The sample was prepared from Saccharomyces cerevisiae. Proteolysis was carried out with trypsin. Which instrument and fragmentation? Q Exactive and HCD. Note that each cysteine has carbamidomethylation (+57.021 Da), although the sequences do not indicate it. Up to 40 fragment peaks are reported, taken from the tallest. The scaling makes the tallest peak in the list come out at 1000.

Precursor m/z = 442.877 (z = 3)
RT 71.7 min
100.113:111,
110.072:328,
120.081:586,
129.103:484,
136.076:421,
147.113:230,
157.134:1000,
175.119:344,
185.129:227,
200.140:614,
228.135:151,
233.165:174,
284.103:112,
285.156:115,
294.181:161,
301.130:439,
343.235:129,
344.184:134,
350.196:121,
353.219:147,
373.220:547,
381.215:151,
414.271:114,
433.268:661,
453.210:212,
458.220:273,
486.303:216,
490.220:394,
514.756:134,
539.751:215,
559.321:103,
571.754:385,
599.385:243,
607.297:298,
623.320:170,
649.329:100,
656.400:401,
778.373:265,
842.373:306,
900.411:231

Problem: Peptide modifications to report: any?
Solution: Yes. Reportable: oxidation on M7.

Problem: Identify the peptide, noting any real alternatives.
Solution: ALYHELM[Oxidation]YDR [0.99]

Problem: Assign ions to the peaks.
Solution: 110.072 = imm. H, 136.076 = imm. Y, 157.134 = a2, 175.119 = y1, 185.129 = b2, 453.210 = y3, 458.220 = y7-CH4SO^2+, 490.220 = y7^2+, 539.751 = y8-CH4SO^2+, 571.754 = y8^2+, 649.329 = y5-CH4SO, 778.373 = y6-CH4SO, 842.373 = y6

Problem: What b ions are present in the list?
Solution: b2.